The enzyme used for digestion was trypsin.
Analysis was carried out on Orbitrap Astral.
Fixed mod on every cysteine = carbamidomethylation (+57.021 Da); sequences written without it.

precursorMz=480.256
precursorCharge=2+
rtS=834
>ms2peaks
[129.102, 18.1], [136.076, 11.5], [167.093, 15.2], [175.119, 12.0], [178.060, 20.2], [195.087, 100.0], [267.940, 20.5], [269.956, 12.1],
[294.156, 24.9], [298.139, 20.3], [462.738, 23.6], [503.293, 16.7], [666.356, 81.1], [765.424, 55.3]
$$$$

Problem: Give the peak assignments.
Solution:
175.119,y1 +R
503.293,y5
666.356,y6 +Y
765.424,y7 +V
195.087,b2 +GH
294.156,b3 +V
167.093,a2
136.076,imm(Y)

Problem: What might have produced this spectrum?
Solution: GHVYGLSAR
Confidence: near certain
Other possibilities: none close